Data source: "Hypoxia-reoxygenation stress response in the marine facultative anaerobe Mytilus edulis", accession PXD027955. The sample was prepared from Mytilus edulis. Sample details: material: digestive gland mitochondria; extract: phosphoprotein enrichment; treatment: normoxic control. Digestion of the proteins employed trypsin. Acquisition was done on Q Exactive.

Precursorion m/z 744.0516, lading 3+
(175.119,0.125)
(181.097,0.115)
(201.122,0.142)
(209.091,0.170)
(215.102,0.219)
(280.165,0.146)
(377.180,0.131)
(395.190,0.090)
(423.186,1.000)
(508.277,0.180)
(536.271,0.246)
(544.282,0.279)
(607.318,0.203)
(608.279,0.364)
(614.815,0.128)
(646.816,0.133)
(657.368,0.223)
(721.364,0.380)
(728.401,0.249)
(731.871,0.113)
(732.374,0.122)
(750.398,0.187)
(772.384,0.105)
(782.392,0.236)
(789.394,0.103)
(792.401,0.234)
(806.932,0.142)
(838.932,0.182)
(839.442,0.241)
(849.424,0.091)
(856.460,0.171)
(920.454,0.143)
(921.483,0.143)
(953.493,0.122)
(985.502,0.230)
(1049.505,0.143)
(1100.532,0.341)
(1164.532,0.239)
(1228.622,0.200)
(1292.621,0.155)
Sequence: EPVDILTGIKDEQALSM[Oxidation]AQR, 99%
Molecular formula: C94H160N26O34S; Calculated monoisotopic mass: 2229.1311 Da; Explained intensity: 80%; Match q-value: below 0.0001; Protein match: Succinate--CoA ligase [GDP-forming] subunit beta, mitochondrial (MEDL_56265, A0A8S3UPA7); Observed mass: 2229.133 Da; Order taken from the database: E1-I5, G8-I9, S16-Q19
Ions assigned: 175.119 [y1], 201.122 [int. LS], 209.091 [b2-H2O], 215.102 [int. VD], 423.186 [b4-H2O], 536.271 [b5-H2O], 544.282 [y5-CH4SO], 608.279 [y5], 614.815 [y11-CH4SO++], 646.816 [y11++], 657.368 [y6-CH4SO], 721.364 [y6], 728.401 [y7-CH4SO], 731.871 [y13++], 732.374 [y13++ isotope], 750.398 [b7-H2O], 782.392 [y14++], 792.401 [y7], 806.932 [y15-CH4SO++], 838.932 [y15++], 856.460 [y8-CH4SO], 920.454 [y8], 985.502 [y9-CH4SO], 1049.505 [y9], 1100.532 [y10-CH4SO], 1164.532 [y10], 1228.622 [y11-CH4SO], 1292.621 [y11]